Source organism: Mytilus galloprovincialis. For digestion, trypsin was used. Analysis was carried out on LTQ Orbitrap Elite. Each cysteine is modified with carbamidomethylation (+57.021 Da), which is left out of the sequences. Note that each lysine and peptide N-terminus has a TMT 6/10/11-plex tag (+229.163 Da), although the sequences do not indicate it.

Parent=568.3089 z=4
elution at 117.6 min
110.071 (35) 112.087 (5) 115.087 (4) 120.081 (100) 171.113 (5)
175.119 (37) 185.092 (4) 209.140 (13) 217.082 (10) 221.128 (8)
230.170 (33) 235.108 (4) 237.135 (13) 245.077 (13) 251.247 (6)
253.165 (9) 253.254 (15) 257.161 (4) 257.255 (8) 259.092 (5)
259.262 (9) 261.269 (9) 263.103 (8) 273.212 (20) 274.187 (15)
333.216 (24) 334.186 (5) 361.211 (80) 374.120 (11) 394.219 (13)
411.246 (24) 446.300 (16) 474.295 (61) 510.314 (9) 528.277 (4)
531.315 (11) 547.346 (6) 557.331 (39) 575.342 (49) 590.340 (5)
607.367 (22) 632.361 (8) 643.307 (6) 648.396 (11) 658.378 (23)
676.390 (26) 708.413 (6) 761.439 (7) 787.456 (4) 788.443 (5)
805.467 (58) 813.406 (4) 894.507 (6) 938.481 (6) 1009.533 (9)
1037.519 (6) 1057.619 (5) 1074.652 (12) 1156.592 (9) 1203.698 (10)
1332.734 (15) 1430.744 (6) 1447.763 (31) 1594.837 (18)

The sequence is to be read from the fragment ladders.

Precursor record: m/z 568.3089 | charge 4+ | neutral mass 2269.206 Da.

y ladder, starting at 19.018 for water plus a proton, read from the C-terminus:
y1 175.119: +156.101 = R
y2 274.187: +99.068 = V
y3 411.246: +137.059 = H
y4 510.314: +99.068 = V
y5 607.367: +97.053 = P
y6 708.413: +101.046 = T
y7 805.467: +97.054 = P
y9 1074.652: +269.185 = a gap that may be L/I + R (this step gives no order)
y10 1203.698: +129.046 = E
y11 1332.734: +129.036 = E
y12 1447.763: +115.029 = D
y13 1594.837: +147.074 = F
Taking the last y ion from MH+ leaves 675.38 = an unresolved gap

b ladder (N-terminus first), start = proton (1.007):
b1 361.211: +360.204 = M with the terminal +229.16
b2 474.295: +113.084 = L/I
b3 575.342: +101.047 = T
b4 676.390: +101.048 = T
b6 938.481: +262.091 = a gap that may be D + F, or M + M (this step gives no order)

Together the steps give MLTTFDEE<269.185>PTPVHVR, with each open stretch written as its mass. Read L as L or I.

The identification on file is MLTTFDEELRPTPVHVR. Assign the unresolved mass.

Gap 269.185 -> LR (269.185)
Its calculated mass is 2269.209 Da, and the precursor gives 2269.206.

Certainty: 99%
Annotated peaks: immonium H 110.07; immonium R-17 112.09; immonium F 120.08; y1 175.12; int. VH-28 209.14; int. DE-28 217.08; intact tag 230.17; int. FD-28 235.11; int. VH 237.14; int. DE 245.08; y2-17 257.16; int. EE 259.09; int. FD 263.10; y2 274.19; a1 333.22; int. PVH 334.19; b1 361.21; int. DEE 374.12; y3-17 394.22; y3 411.25; a2 446.30; b2 474.30; y4 510.31; int. EELR 528.28; a3 547.35; b3-18 557.33; b3 575.34; y5-17 590.34; y5 607.37; a4 648.40; b4-18 658.38; b4 676.39; y6 708.41; y7-18 787.46; y7-17 788.44; y7 805.47; b6 938.48; y9-17 1057.62; y9 1074.65; y10 1203.70; y11 1332.73; y12-17 1430.74; y12 1447.76; y13 1594.84